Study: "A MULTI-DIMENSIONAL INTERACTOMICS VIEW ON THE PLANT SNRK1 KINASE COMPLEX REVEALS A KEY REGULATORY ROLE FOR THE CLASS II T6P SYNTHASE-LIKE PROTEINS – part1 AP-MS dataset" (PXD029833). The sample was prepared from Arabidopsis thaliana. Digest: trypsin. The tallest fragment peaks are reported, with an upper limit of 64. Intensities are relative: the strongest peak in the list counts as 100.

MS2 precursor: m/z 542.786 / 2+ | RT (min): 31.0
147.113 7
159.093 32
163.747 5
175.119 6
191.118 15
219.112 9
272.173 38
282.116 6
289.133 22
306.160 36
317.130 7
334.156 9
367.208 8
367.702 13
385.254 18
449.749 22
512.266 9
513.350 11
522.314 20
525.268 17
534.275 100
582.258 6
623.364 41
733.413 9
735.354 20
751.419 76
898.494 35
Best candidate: WFQTHLPR
Probability: 0.99
Explained intensity: 78% | Precursor neutral mass: 1083.557 Da
Matched peaks: 159.093 [imm W], 175.119 [y(1)+], 272.173 [y(2)+], 306.160 [a(2)+], 334.156 [b(2)+], 367.208 [y(6)-H2O++], 367.702 [y(6)-NH3++], 385.254 [y(3)+], 449.749 [y(7)++], 522.314 [y(4)+], 534.275 [prec-NH3++], 623.364 [y(5)+], 733.413 [y(6)-H2O+], 751.419 [y(6)+], 898.494 [y(7)+]